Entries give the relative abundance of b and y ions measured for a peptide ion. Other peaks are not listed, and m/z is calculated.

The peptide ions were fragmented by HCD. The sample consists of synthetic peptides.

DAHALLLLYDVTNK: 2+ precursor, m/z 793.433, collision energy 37
147.113 111 y1
261.156 247 y2
324.130 999 b3
362.203 289 y3
395.167 811 b4
424.255 7 b8²⁺
461.272 193 y4
508.251 540 b5
576.299 144 y5
621.336 461 b6
700.401 8 y12²⁺
734.420 316 b7
739.362 133 y6
847.504 132 b8
852.446 105 y7
965.530 96 y8
1010.567 29 b9
1078.614 91 y9
1125.594 40 b10
1191.698 76 y10
1262.735 62 y11

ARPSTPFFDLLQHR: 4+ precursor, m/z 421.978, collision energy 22
175.119 104 y1
228.146 60 b2
257.143 71 b5²⁺
305.669 82 b6²⁺
312.178 94 y2
333.706 90 y5²⁺
391.219 127 y6²⁺
391.545 999 y9³⁺
412.230 140 b4
440.236 191 y3
464.754 564 y7²⁺
513.278 640 b5
538.288 518 y8²⁺
553.320 119 y4
586.814 833 y9²⁺
666.405 73 y5
757.399 30 b7
781.432 81 y6
928.500 66 y7
1075.568 45 y8

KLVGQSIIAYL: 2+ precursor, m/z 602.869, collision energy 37
132.102 356 y1
242.186 33 b2
295.165 704 y2
307.187 44 b6²⁺
341.255 119 b3
363.729 28 b7²⁺
366.202 21 y3
526.335 112 b5
613.367 400 b6
726.451 999 b7
839.535 532 b8
910.572 528 b9
1073.635 48 b10

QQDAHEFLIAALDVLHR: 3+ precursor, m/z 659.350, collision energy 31
175.119 197 y1
213.135 10 y3²⁺
257.124 37 b2
262.669 29 y4²⁺
312.178 155 y2
320.182 33 y5²⁺
355.149 55 b6²⁺
376.724 117 y6²⁺
412.243 106 y7²⁺
425.262 238 y3
428.683 214 b7²⁺
447.761 129 y8²⁺
485.225 305 b8²⁺
504.303 46 y9²⁺
524.330 413 y4
541.767 110 b9²⁺
577.285 111 b10²⁺
580.247 27 b5
612.804 27 b11²⁺
634.380 13 y11²⁺
639.357 827 y5
698.901 14 y12²⁺
709.290 56 b6
726.859 23 b13²⁺
752.441 577 y6
767.430 40 y13²⁺
823.478 754 y7
856.358 130 b7
860.462 41 y15²⁺
894.516 999 y8
969.442 305 b8
1007.600 319 y9
1082.526 67 b9
1120.684 83 y10
1153.564 31 b10
1224.601 32 b11
1267.752 26 y11
1396.795 17 y12

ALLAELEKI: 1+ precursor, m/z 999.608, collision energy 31
185.128 346 b2
260.197 407 y2
298.213 562 b3
369.250 385 b4
498.292 999 b5
502.324 229 y4
611.376 399 b6
702.403 186 y6

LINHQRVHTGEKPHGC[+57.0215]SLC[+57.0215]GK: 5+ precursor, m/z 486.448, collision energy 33
147.113 381 y1
204.134 687 y2
227.175 184 b2
341.218 75 b3
364.165 940 y3
381.722 105 b6²⁺
459.700 159 y8²⁺
477.249 266 y4
477.555 112 y13³⁺
499.786 180 b8²⁺
508.226 379 y9²⁺
564.281 433 y5
572.273 205 y10²⁺
608.298 347 y16³⁺
622.316 124 b16³⁺
643.342 68 b11²⁺
650.984 681 y17³⁺
651.327 999 b17³⁺
665.306 265 y12²⁺
696.671 561 y18³⁺
715.829 479 y13²⁺
724.312 200 y6
734.685 247 y19³⁺
772.380 69 y20³⁺
781.333 878 y7
911.944 63 y16²⁺
918.392 235 y8
1015.445 395 y9

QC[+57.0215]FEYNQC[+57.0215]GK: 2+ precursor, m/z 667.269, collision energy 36
147.113 285 y1
204.134 493 y2
289.096 333 b2
364.165 999 y3
492.223 245 y4
606.266 609 y5
769.330 726 y6
898.372 447 y7
1045.441 410 y8

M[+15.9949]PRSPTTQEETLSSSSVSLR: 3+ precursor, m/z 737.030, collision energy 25
175.119 29 y1
288.203 44 y2
375.235 112 y3
411.719 29 y8²⁺
458.221 33 b8²⁺
474.303 69 y4
488.229 28 b4
522.743 168 b9²⁺
561.336 145 y5
587.264 253 b10²⁺
637.788 432 b11²⁺
648.367 267 y6
686.329 91 b6
694.330 199 b12²⁺
735.400 448 y7
737.846 213 b13²⁺
787.377 92 b7
822.432 999 y8
915.435 125 b8
935.516 212 y9
1036.563 216 y10
1044.478 85 b9
1165.606 72 y11
1173.521 109 b10